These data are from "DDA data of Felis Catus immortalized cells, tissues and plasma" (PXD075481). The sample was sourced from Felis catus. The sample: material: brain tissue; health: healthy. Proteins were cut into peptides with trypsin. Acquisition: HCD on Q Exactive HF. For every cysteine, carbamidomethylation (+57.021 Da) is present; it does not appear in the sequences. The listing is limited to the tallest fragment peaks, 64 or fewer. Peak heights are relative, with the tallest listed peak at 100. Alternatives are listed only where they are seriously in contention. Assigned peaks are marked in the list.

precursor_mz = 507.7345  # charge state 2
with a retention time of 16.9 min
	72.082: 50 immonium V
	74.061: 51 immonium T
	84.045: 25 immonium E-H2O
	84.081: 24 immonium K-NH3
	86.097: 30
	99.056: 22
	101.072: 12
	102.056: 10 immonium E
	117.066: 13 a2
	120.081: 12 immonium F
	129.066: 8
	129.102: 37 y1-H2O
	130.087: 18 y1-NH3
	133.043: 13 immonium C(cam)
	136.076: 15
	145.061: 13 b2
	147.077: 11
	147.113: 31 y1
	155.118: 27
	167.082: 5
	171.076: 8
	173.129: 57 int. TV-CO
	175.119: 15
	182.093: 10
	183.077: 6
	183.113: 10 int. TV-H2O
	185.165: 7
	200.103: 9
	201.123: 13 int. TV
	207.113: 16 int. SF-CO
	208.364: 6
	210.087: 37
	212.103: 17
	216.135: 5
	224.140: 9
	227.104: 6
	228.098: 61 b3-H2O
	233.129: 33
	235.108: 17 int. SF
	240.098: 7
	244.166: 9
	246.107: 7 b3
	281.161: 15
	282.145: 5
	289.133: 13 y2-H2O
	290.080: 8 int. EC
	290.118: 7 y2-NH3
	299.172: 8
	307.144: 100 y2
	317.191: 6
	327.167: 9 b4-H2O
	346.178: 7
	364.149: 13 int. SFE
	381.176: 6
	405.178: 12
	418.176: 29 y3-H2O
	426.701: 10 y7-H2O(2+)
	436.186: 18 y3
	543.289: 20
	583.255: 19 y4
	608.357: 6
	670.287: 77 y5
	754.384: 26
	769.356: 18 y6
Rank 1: GSTVSFECK
Chance of being right: 99%
Modified residues: only the fixed ones
Chemical formula: C42H67N11O16S
Precursor mass error: +5.6 ppm
Matched intensity: 65%
Bond coverage: 7 of 8
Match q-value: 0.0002
Measured neutral mass: 1013.454 Da
Stretches of unproven order: G1-S2